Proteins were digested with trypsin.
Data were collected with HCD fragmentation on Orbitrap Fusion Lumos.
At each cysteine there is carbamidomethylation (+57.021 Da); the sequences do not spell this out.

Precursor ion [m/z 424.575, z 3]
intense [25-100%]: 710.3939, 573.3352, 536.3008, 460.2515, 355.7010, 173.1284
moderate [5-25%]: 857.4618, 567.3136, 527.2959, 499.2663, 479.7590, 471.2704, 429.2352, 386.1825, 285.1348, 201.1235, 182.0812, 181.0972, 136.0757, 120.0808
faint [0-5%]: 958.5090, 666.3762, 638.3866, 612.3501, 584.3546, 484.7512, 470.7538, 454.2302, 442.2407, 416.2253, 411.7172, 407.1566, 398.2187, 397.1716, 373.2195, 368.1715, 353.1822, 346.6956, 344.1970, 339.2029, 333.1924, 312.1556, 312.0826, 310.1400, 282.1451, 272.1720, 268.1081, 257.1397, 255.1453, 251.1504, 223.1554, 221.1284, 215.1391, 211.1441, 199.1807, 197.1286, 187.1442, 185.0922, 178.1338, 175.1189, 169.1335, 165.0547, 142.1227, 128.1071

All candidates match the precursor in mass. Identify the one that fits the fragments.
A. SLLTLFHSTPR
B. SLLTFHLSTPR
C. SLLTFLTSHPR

Answer: B
Match counts for b and y ions: 10 for A, 13 for B and 10 for C.

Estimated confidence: almost certain, 99%
Peak annotations: [(175.1189, "y1"), (272.1720, "y2"), (373.2195, "y3"), (460.2515, "y4"), (573.3352, "y5"), (710.3939, "y6"), (355.7010, "y6^2"), (857.4618, "y7"), (429.2352, "y7^2"), (958.5090, "y8"), (479.7590, "y8^2"), (536.3008, "y9^2"), (201.1235, "b2"), (255.1453, "y2-NH3"), (442.2407, "y4-H2O"), (346.6956, "y6-H2O^2"), (470.7538, "y8-H2O^2"), (527.2959, "y9-H2O^2"), (173.1284, "a2"), (187.1442, "int LT-CO"), (197.1286, "int LT-H2O"), (215.1391, "int LT"), (223.1554, "int HL-CO"), (251.1504, "int HL"), (257.1397, "int FH-CO"), (285.1348, "int FH"), (368.1715, "int TFH-H2O"), (386.1825, "int TFH"), (398.2187, "int FHL"), (499.2663, "int LTFH"), (120.0808, "F immonium")]